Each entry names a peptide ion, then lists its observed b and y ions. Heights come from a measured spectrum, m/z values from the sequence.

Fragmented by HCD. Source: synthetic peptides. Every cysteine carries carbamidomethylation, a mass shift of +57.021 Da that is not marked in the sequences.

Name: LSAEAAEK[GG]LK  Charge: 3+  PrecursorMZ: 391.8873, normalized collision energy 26
147.113   28.0 y1, 201.123   42.0 b2,
260.197   38.0 y2, 272.160   4.0 b3,
351.711   9.0 y5(2+), 387.229   7.0 y6(2+),
401.203   16.0 b4, 451.751   5.0 y7(2+),
472.240   29.0 b5, 487.269   9.0 y8(2+),
502.335   76.0 y3, 543.277   10.0 b6,
631.377   93.0 y4, 702.414   70.0 y5,
773.452   100.0 y6, 902.494   34.0 y7

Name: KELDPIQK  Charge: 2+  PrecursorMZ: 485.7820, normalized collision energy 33
147.113   18.0 y1, 258.145   42.0 b2,
275.171   28.0 y2, 357.213   2.0 y6(2+),
371.229   7.0 b3, 388.255   5.0 y3,
485.308   100.0 y4, 486.256   39.0 b4,
583.309   12.0 b5, 600.335   12.0 y5,
696.393   27.0 b6, 713.419   31.0 y6,
824.451   10.0 b7, 842.462   34.0 y7

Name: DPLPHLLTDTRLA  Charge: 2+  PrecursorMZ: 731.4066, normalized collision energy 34
213.087   28.0 b2, 326.171   9.0 b3,
359.240   2.0 y3, 423.224   2.0 b4,
460.288   26.0 y4, 520.298   45.0 y9(2+),
560.283   2.0 b5, 568.825   100.0 y10(2+),
575.315   10.0 y5, 625.367   7.0 y11(2+),
673.367   3.0 b6, 673.893   19.0 y12(2+),
676.362   22.0 y6, 789.446   55.0 y7,
887.499   2.0 b8, 902.531   65.0 y8,
1039.589   21.0 y9, 1136.642   68.0 y10,
1249.726   3.0 y11

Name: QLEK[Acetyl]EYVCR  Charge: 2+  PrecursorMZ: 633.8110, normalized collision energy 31
175.119   20.0 y1, 242.150   11.0 b2,
335.150   45.0 y2, 371.193   15.0 b3,
434.218   41.0 y3, 448.718   12.0 y6(2+),
513.240   2.0 y7(2+), 541.298   1.0 b4,
569.782   2.0 y8(2+), 597.281   91.0 y4,
726.324   100.0 y5, 896.429   55.0 y6,
1025.472   79.0 y7, 1138.556   8.0 y8

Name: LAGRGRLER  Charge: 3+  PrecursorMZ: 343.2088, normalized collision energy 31
175.119   100.0 y1, 185.128   21.4 b2,
304.162   7.1 y2, 306.190   35.7 b6(2+),
315.688   28.6 y5(2+), 417.246   28.6 y3,
422.249   35.7 y7(2+), 427.254   21.4 b8(2+),
457.768   85.7 y8(2+)

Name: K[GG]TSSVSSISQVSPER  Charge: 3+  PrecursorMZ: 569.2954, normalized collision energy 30
175.119   10.0 y1, 344.193   3.0 b2,
401.214   24.0 y3, 452.740   5.0 b8(2+),
488.246   100.0 y4, 496.256   10.0 b9(2+),
518.257   7.0 b4, 587.315   74.0 y5,
617.325   18.0 b5, 704.357   9.0 b6,
715.373   33.0 y6, 791.389   48.0 b7,
802.405   70.0 y7, 904.473   14.0 b8,
991.505   4.0 b9, 1119.564   8.0 b10

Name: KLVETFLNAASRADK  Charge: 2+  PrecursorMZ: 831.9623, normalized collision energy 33
147.113   17.5 y1, 242.186   22.5 b2,
262.140   5.0 y2, 333.177   7.5 y3,
341.255   45.0 b3, 470.297   20.0 b4,
489.278   5.0 y4, 571.345   12.5 b5,
576.310   17.5 y5, 597.317   10.0 y11(2+),
647.347   25.0 y6, 661.839   10.0 y12(2+),
665.878   7.5 b12(2+), 701.396   12.5 b13(2+),
711.373   35.0 y13(2+), 718.384   45.0 y7,
758.910   40.0 b14(2+), 767.915   57.5 y14(2+),
831.497   50.0 b7, 945.511   80.0 y9,
1016.578   5.0 b9, 1087.615   5.0 b10,
1092.580   65.0 y10, 1193.627   100.0 y11,
1322.670   95.0 y12, 1330.748   5.0 b12,
1421.738   72.5 y13, 1516.812   7.5 b14,
1534.822   27.5 y14

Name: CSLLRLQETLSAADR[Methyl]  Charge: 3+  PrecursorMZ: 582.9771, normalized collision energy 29
189.135   18.0 y1, 248.070   16.0 b2,
267.138   2.0 y5(2+), 304.162   3.0 y2,
315.673   3.0 b5(2+), 361.154   10.0 b3,
372.215   1.0 b6(2+), 375.199   16.0 y3,
436.245   8.0 b7(2+), 446.236   28.0 y4,
474.238   2.0 b4, 500.766   13.0 b8(2+),
533.268   100.0 y5, 551.290   16.0 b9(2+),
630.339   11.0 b5, 637.347   17.0 y11(2+),
646.352   29.0 y6, 651.348   1.0 b11(2+),
693.889   34.0 y12(2+), 743.423   11.0 b6,
747.400   19.0 y7, 750.431   51.0 y13(2+),
793.947   29.0 y14(2+), 871.482   9.0 b7,
876.442   14.0 y8, 1000.524   10.0 b8,
1004.501   2.0 y9, 1101.572   12.0 b9

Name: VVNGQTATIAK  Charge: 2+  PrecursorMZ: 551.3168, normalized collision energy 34
147.113   9.0 y1, 199.144   45.0 b2,
218.150   18.0 y2, 313.187   5.0 b3,
331.234   11.0 y3, 432.282   20.0 y4,
503.319   14.0 y5, 604.366   31.0 y6,
732.425   8.0 y7, 789.446   36.0 y8,
903.489   100.0 y9, 1002.558   8.0 y10

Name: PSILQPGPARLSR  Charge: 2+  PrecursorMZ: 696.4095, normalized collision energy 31
175.119   66.7 y1, 185.092   66.7 b2,
298.176   100.0 b3, 411.260   33.3 b4,
427.254   33.3 y8(2+), 539.319   33.3 b5,
853.500   100.0 y8

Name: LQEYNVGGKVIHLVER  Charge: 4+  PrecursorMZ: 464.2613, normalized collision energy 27
175.119   6.0 y1, 242.150   21.0 b2,
258.661   2.0 y4(2+), 304.162   5.0 y2,
327.190   10.0 y5(2+), 350.885   2.0 y9(3+),
369.893   5.0 y10(3+), 371.193   5.0 b3,
383.732   2.0 y6(2+), 402.915   3.0 y11(3+),
403.230   14.0 y3, 433.266   7.0 y7(2+),
440.930   4.0 y12(3+), 495.284   14.0 y13(3+),
497.314   3.0 y8(2+), 516.314   20.0 y4,
517.628   5.0 b14(3+), 525.825   11.0 y9(2+),
534.256   3.0 b4, 538.298   26.0 y14(3+),
554.335   100.0 y10(2+), 580.985   6.0 y15(3+),
603.870   31.0 y11(2+), 648.299   9.0 b5,
653.373   20.0 y5, 660.891   32.0 y12(2+),
742.423   16.0 y13(2+), 766.457   18.0 y6,
865.525   10.0 y7, 1107.663   2.0 y10

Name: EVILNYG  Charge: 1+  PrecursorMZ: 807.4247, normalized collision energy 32
229.118   100.0 b2, 239.103   18.0 y2,
342.202   73.0 b3, 353.146   10.0 y3,
455.286   11.0 b4, 466.230   4.0 y4,
569.329   3.0 b5, 732.393   7.0 b6

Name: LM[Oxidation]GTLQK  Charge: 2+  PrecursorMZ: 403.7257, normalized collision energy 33
147.113   39.0 y1, 261.127   18.3 b2,
275.171   30.5 y2, 318.148   3.7 b3,
347.184   4.9 y6(2+), 388.255   20.7 y3,
419.196   12.2 b4, 489.303   9.8 y4,
532.280   2.4 b5, 546.325   100.0 y5,
693.360   64.6 y6

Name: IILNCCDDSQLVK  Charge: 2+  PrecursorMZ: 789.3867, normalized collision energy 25
147.113   21.0 y1, 227.175   86.0 b2,
246.181   14.0 y2, 340.259   17.0 b3,
359.265   10.0 y3, 454.302   10.0 b4,
487.324   4.0 y4, 562.739   27.0 y9(2+),
574.356   12.0 y5, 614.333   6.0 b5,
619.761   31.0 y10(2+), 676.303   100.0 y11(2+),
689.383   7.0 y6, 732.845   17.0 y12(2+),
804.410   14.0 y7, 964.440   37.0 y8,
1004.418   3.0 b8, 1124.471   51.0 y9,
1219.508   6.0 b10, 1238.514   76.0 y10,
1332.592   5.0 b11, 1351.598   71.0 y11,
1431.661   4.0 b12, 1464.682   2.0 y12